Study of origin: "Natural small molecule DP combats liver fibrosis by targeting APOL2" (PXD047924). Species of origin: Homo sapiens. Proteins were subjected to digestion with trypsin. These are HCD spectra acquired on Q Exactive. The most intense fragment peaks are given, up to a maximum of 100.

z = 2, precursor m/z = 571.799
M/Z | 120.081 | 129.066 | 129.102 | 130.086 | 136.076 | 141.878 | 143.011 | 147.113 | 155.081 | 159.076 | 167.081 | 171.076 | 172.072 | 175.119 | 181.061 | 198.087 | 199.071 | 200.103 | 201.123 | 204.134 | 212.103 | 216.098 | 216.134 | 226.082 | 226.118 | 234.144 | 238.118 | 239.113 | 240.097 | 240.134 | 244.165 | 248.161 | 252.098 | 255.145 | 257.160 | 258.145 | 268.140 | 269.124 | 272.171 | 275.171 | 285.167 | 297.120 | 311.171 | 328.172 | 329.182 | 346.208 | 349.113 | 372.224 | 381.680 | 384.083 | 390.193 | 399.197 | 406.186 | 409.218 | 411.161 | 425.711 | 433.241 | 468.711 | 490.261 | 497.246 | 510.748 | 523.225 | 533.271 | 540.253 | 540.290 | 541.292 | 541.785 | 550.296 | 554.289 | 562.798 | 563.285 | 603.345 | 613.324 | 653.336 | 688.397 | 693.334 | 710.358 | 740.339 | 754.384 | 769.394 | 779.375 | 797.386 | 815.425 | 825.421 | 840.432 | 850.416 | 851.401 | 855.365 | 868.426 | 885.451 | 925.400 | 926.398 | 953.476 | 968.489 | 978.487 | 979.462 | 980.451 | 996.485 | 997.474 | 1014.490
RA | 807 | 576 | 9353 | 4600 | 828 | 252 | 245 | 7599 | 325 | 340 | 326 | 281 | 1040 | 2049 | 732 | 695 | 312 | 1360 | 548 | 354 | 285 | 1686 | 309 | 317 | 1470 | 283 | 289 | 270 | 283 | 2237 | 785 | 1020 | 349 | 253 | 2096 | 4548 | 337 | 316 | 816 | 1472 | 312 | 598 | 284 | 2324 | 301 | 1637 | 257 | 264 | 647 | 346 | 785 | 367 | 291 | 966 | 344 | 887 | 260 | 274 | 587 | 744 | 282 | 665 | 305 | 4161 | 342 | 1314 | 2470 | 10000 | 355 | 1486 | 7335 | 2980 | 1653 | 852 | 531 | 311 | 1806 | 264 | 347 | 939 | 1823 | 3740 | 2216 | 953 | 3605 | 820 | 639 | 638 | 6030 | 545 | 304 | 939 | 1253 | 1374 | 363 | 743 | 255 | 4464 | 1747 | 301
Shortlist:
  [Carbamyl]-QRPDLGSAQK 85%
  something unlisted 15%
Modifications: carbamylation on the N-terminus | Calculated monoisotopic mass: 1141.5840 Da | From protein: DNA replication licensing factor MCM4 (MCM4, P33991) | Position in protein: 114-123 | Protein's organism: Homo sapiens | Precursor neutral mass: 1141.583 Da | Order not fixed by the main ion series: P3-D4
Interpreted peaks:
129.102,y1-H2O
130.086,y1-NH3
147.113,y1
159.076,internal SA
172.072,b1
198.087,internal GSA-H2O
200.103,internal AQ
216.098,internal GSA
257.160,y2-H2O
258.145,y2-NH3
275.171,y2
328.172,b2
329.182,y3-NH3
346.208,y3
390.193,b7-H2O(2+)
399.197,b7(2+)
425.711,b8-H2O(2+)
433.241,y4
490.261,y5
523.225,b4-NH3
540.253,b4
562.798,precursor-H2O(2+)
563.285,precursor-NH3(2+)
603.345,y6
653.336,b5
693.334,b6-NH3
710.358,b6
769.394,a7
779.375,b7-H2O
797.386,b7
815.425,y8
840.432,a8
850.416,b8-H2O
851.401,b8-NH3
868.426,b8
968.489,a9
979.462,b9-NH3
996.485,b9